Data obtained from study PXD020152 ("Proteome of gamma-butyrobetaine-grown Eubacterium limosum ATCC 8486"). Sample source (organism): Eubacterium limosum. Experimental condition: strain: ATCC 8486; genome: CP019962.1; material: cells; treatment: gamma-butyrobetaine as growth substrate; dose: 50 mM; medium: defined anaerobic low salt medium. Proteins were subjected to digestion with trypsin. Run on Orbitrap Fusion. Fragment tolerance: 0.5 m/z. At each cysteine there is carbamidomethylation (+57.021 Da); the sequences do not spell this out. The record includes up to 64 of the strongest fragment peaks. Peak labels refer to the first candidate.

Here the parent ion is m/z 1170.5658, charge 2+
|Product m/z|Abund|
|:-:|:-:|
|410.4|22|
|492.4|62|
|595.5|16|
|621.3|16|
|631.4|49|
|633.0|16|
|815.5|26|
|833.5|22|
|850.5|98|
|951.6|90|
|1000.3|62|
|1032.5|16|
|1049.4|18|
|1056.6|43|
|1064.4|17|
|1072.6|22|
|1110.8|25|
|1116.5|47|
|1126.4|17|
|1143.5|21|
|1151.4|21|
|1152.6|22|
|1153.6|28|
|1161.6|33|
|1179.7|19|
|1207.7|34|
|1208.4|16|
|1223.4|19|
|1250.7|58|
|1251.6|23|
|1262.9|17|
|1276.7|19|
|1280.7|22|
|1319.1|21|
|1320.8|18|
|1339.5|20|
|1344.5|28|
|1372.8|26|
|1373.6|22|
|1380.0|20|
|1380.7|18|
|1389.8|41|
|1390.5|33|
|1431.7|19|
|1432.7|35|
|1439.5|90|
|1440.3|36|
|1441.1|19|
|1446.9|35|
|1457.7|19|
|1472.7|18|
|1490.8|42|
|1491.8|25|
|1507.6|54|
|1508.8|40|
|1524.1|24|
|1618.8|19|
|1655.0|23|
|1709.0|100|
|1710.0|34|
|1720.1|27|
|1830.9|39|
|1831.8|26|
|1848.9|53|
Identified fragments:
850.5 → y8
951.6 → y9
492.4 → y4
1000.3 → y19 2+
1250.7 → y12
1507.6 → y14
1848.9 → b18
1056.6 → y20 2+
1490.8 → b14
1389.8 → b13
1508.8 → y14 isotope
1830.9 → b18-H2O
1720.1 → b17
1831.8 → b18-H2O isotope
1372.8 → b13-NH3
815.5 → b8-H2O
1491.8 → b14 isotope
1655.0 → y15
1251.6 → y12 isotope
1072.6 → b10-H2O
1373.6 → b13-NH3 isotope
833.5 → b8
1143.5 → b11-H2O
1276.7 → b12
1618.8 → b16
1179.7 → y11
1472.7 → b14-H2O
1064.4 → y10
621.3 → y5
Sequence: DLIGTDAFQEADITGATEPFTK
Posterior probability: 99%
PTMs: none
Molecular formula: C103H158N24O38
Calculated monoisotopic mass: 2339.1169 Da
Matched intensity: 51%
Backbone bonds with an ion: 12 of 21
Observed mass: 2339.117 Da